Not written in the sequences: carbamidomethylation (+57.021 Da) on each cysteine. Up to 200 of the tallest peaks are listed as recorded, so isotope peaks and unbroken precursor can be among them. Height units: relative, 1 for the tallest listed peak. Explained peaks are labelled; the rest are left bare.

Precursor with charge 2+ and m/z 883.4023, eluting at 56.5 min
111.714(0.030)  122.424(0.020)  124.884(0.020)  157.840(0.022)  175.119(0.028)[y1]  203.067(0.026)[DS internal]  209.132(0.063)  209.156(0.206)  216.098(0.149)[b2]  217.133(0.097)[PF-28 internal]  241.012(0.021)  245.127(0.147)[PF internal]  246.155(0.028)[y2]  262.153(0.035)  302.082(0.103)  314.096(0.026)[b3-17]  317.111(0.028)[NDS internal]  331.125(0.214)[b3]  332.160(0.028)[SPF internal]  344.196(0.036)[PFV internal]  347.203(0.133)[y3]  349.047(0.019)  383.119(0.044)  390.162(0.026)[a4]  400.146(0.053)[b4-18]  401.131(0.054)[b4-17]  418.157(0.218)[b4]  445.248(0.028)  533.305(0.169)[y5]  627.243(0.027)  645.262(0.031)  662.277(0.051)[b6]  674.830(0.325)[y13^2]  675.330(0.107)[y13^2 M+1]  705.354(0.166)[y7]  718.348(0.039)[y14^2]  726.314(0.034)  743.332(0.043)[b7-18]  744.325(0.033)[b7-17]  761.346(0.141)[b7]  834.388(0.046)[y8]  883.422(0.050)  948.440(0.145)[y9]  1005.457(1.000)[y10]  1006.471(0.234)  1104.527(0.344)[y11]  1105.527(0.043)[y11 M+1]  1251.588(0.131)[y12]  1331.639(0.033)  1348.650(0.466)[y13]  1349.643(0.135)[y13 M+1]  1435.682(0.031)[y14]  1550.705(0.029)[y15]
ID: TNDSPFVGNEGDSVTAR
How sure: 99%
Modified residues: none
Elemental formula: C72H112N22O30
Precursor mass error: -0.8 ppm
Explained intensity: 82%
Backbone bonds with an ion: 13 of 16
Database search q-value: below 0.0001
Protein's organism: Liquorilactobacillus hordei
Order not fixed by the main ion series: T1-N2, G11-D12, S13-V14

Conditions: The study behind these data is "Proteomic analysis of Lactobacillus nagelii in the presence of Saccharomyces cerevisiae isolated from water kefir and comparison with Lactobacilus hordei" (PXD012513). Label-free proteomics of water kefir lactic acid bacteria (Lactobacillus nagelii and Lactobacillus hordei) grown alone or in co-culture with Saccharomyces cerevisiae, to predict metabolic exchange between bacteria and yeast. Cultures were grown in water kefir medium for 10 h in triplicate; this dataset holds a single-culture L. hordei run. Proteolysis was carried out with trypsin. Spectra were acquired by HCD fragmentation; the instrument was Q Exactive HF.